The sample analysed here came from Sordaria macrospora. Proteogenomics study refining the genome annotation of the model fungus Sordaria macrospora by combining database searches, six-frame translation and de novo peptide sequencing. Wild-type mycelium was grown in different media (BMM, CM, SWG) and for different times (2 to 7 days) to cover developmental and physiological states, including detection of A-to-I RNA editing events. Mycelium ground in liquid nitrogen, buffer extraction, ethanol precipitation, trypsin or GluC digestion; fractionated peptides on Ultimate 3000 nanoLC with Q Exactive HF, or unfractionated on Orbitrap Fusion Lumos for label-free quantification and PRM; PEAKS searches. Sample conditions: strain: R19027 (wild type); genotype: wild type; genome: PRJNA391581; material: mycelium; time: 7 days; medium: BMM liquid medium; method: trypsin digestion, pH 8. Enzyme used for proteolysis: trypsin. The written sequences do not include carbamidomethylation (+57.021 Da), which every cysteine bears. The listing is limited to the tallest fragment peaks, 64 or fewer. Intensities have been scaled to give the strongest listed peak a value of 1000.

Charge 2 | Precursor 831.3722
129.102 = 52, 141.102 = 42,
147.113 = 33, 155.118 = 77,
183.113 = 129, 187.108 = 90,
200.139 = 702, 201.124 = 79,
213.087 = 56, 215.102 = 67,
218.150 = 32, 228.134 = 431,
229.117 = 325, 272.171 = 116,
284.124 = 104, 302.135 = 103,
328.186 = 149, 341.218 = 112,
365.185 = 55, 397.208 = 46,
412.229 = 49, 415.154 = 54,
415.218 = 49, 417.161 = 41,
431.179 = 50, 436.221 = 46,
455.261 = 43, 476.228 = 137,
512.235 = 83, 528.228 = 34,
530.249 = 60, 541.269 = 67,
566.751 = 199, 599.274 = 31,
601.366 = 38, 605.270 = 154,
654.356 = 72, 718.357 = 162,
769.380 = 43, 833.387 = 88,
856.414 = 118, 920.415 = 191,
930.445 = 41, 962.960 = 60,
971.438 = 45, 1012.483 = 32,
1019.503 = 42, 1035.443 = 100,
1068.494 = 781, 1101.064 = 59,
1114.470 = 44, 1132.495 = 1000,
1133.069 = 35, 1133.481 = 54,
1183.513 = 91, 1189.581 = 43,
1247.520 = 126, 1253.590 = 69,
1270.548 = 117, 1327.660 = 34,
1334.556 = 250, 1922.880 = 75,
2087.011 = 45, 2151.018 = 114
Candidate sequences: {"LDVSDPDSDIEGM[Oxidation]PR": "high"}
Mods: oxidation on M13; Chemical formula: C67H108N18O29S; Monoisotopic mass: 1660.7250 Da; Explained intensity: 65%; Backbone bonds with an ion: 11 of 14; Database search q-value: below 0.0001; Protein match: GH18 domain-containing protein (SMACR_12618, A0A8S8ZSP3); Precursor neutral mass: 1660.730 Da
Ions assigned:
ion	m/z
int VS	187.108
a2+	201.124
int DP	213.087
int DV	215.102
b2+	229.117
y2+	272.171
int DVS-H2O	284.124
int DVS	302.135
b3+	328.186
b4-H2O+	397.208
y4-CH4SO+	412.229
b4+	415.218
int DVSD	417.161
int DSDI	431.179
y4+	476.228
b5-H2O+	512.235
int PDSDI	528.228
b5+	530.249
y10++	566.751
y5+	605.270
y6-CH4SO+	654.356
y6+	718.357
y7-CH4SO+	769.380
y7+	833.387
y8-CH4SO+	856.414
y8+	920.415
y9-CH4SO+	971.438
y9+	1035.443
y10-CH4SO+	1068.494
y10+	1132.495
y11+	1247.520
y12-CH4SO+	1270.548
y12+	1334.556